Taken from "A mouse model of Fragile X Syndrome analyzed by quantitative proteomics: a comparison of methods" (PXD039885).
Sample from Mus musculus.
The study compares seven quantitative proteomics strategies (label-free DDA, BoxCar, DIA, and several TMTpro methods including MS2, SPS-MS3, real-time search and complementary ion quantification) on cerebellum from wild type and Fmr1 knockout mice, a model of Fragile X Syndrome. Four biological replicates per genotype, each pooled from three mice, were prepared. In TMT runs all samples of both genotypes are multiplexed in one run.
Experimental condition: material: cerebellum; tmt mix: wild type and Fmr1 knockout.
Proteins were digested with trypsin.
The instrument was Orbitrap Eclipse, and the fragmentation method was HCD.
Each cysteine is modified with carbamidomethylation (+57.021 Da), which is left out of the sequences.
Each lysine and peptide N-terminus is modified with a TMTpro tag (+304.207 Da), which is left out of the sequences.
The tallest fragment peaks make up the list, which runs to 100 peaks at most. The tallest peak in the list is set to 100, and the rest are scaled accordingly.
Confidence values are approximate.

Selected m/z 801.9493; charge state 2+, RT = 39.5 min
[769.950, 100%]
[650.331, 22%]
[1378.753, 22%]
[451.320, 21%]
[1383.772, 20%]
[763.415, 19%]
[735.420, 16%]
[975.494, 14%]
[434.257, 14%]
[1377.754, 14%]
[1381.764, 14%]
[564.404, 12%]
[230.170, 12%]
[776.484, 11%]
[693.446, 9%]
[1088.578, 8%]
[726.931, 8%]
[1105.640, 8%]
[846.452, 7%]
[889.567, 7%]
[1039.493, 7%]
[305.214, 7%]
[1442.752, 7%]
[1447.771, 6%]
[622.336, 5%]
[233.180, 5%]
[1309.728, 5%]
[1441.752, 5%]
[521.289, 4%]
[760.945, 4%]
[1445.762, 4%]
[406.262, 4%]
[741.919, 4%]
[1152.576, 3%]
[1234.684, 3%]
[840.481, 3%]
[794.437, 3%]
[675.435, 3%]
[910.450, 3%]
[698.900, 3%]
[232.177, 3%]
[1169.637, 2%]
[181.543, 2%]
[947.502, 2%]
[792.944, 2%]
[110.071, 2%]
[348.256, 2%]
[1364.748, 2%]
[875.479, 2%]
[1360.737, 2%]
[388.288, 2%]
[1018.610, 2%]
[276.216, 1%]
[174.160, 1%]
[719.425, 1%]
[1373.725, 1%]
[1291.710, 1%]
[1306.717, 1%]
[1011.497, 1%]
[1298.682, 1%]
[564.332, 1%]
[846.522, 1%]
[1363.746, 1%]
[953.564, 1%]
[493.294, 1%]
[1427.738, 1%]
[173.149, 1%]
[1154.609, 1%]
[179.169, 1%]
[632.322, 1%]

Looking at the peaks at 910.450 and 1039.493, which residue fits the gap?
The peaks are 129.043 apart, matching glutamate (E) with residue mass 129.043.

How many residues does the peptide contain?
The peptide is 8 residues long.

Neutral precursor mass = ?
Using (m/z − 1.00728) × 2, the mass is 1601.884 Da.

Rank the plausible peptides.
  ESEIM(ox)ELK (confidence 0.99)

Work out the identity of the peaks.
769.95,p-CH4SO 2+
650.33,b3
451.32,y1
763.42,b4
735.42,a4
975.49,b6-CH4SO
434.26,b1
564.40,y2
776.48,y4-CH4SO
693.45,y3
1088.58,b7-CH4SO
1105.64,y7-CH4SO
846.45,b5-CH4SO
889.57,y5-CH4SO
1039.49,b6
305.21,cleaved tag
622.34,a3
521.29,b2
406.26,a1
1152.58,b7
840.48,y4
675.44,y3-H2O
910.45,b5
1169.64,y7
792.94,p-H2O 2+
1018.61,y6-CH4SO
1011.50,a6
953.56,y5
493.29,a2
632.32,b3-H2O